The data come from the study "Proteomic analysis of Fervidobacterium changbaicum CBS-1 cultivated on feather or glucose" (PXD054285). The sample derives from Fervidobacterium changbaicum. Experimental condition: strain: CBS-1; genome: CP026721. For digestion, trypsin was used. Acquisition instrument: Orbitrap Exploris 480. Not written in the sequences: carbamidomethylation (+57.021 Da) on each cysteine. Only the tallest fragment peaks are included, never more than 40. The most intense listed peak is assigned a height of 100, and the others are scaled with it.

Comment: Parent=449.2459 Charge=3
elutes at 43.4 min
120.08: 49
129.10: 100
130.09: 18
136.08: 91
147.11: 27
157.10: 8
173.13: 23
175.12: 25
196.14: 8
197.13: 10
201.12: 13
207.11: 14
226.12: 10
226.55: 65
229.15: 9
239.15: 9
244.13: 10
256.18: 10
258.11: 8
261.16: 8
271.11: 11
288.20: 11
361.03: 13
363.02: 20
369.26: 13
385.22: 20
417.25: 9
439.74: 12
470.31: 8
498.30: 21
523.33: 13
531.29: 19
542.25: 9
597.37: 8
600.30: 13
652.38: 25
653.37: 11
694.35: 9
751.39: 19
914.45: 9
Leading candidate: VRIPGEYNELR
Conf.: 0.99
Elemental formula: C59H96N18O18 | Precursor error: +0.6 ppm | Explained intensity: 36% | Backbone bonds with an ion: 8 of 10 | Source protein: L-glutamate gamma-semialdehyde dehydrogenase (pruA, A0ABX5QSU3) | Measured neutral mass: 1344.716 Da | Residues the ladder does not order: V1-R2, P4-G5
Assignments: [(175.12, "y1+ +R"), (288.20, "y2+ +L"), (417.25, "y3+ +E"), (531.29, "y4+ +N"), (694.35, "y5+ +Y"), (256.18, "b2+ +VR"), (369.26, "b3+ +I"), (523.33, "b5+ +PG"), (652.38, "b6+ +E"), (239.15, "b2-NH3+"), (120.08, "b2-NH3++"), (136.08, "imm(Y)")]